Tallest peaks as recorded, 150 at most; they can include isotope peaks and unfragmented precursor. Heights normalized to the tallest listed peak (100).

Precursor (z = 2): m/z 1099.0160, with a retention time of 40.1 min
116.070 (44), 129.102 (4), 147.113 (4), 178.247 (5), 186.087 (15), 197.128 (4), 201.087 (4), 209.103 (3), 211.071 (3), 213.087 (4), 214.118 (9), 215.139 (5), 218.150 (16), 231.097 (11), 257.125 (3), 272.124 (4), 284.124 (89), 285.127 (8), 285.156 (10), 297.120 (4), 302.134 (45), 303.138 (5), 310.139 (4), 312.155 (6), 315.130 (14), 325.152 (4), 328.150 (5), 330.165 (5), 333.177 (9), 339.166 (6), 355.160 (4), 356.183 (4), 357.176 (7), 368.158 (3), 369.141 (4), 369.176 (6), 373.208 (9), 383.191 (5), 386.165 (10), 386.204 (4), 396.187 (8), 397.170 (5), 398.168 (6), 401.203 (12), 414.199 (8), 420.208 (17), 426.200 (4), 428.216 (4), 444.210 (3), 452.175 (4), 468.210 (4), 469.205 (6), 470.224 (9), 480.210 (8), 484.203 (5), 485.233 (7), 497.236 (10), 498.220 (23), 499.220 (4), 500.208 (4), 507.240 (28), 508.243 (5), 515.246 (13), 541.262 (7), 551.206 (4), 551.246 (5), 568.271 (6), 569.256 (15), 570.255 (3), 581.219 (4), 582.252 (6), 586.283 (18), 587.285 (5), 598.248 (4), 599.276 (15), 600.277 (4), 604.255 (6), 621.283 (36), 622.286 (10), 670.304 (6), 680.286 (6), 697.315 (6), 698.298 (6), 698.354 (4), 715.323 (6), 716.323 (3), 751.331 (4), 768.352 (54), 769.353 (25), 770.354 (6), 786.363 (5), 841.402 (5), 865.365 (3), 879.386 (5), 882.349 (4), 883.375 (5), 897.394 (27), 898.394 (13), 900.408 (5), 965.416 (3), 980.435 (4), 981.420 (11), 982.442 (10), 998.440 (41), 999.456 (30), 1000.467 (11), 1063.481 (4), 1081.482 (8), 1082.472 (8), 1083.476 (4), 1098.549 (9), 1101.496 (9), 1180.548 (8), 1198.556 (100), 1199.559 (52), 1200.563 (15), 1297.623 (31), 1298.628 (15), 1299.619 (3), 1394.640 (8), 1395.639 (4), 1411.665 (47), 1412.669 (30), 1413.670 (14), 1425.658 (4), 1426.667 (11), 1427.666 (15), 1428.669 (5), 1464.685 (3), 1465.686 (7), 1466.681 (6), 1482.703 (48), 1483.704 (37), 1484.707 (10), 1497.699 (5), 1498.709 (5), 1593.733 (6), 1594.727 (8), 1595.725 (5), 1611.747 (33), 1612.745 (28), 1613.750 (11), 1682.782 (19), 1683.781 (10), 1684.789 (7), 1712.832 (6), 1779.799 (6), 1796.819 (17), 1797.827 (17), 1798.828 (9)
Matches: {"ASE[Methyl]VNAEANVVTTEFNSSDAK": "highly likely"}
Calculated mass: 2196.0182 Da
Mass error: -0.4 ppm
Intensity explained: 79%
Backbone bonds with an ion: 17 of 20
Fragment assignments: 129.10 y1-H2O+, 147.11 y1+, 186.09 int. NA, 201.09 int. AE, 213.09 int. SE[Methyl]-H2O, 214.12 int. VN, 218.15 y2+, 231.10 int. SE[Methyl], 272.12 int. AEA, 284.12 b3-H2O+, 285.13 b3-H2O+ isotope, 285.16 int. VNA, 297.12 int. NAE-H2O, 302.13 b3+, 303.14 b3+ isotope, 312.16 int. SE[Methyl]V-H2O, 315.13 int. NAE, 330.17 int. SE[Methyl]V, 333.18 y3+, 339.17 int. E[Methyl]VN-H2O, 357.18 int. E[Methyl]VN, 373.21 a4+, 383.19 b4-H2O+, 386.17 int. NAEA, 401.20 b4+, 414.20 int. VNAE, 420.21 y4+, 428.22 int. E[Methyl]VNA, 444.21 int. SE[Methyl]VN, 497.24 b5-H2O+, 498.22 b5-NH3+, 499.22 b5-NH3+ isotope, 507.24 y5+, 508.24 y5+ isotope, 515.25 b5+, 568.27 b6-H2O+, 569.26 b6-NH3+, 570.26 b6-NH3+ isotope, 586.28 b6+, 587.29 b6+ isotope, 604.26 y6-NH3+, 621.28 y6+, 622.29 y6+ isotope, 697.32 b7-H2O+, 698.30 b7-NH3+, 715.32 b7+, 716.32 b7+ isotope, 751.33 y7-NH3+, 768.35 y7+, 769.35 y7+ isotope, 770.35 y7+ 2nd isotope, 786.36 b8+, 879.39 y8-H2O+, 883.38 b9-NH3+, 897.39 y8+, 898.39 y8+ isotope, 900.41 b9+, 980.44 y9-H2O+, 981.42 y9-NH3+, 982.44 b10-NH3+, 998.44 y9+, 1081.48 y10-H2O+, 1082.47 y10-NH3+, 1083.48 y10-NH3+ isotope, 1180.55 y11-H2O+, 1198.56 y11+, 1199.56 y11+ isotope, 1200.56 y11+ 2nd isotope, 1297.62 y12+, 1298.63 y12+ isotope, 1394.64 y13-NH3+, 1395.64 y13-NH3+ isotope, 1411.67 y13+, 1412.67 y13+ isotope, 1413.67 y13+ 2nd isotope, 1464.69 y14-H2O+, 1465.69 y14-NH3+, 1466.68 y14-NH3+ isotope, 1482.70 y14+, 1483.70 y14+ isotope, 1484.71 y14+ 2nd isotope, 1593.73 y15-H2O+, 1594.73 y15-NH3+, 1595.73 y15-NH3+ isotope, 1611.75 y15+, 1612.75 y15+ isotope, 1613.75 y15+ 2nd isotope, 1682.78 y16+, 1683.78 y16+ isotope, 1684.79 y16+ 2nd isotope, 1779.80 y17-NH3+, 1796.82 y17+, 1797.83 y17+ isotope, 1798.83 y17+ 2nd isotope

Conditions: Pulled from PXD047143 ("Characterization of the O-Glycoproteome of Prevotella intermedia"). Source organism: Prevotella intermedia ATCC 25611 = DSM 20706. Conditions of this sample: strain: ATCC 25611. Protease used: trypsin. Measurements were performed with Orbitrap Fusion Lumos as the instrument.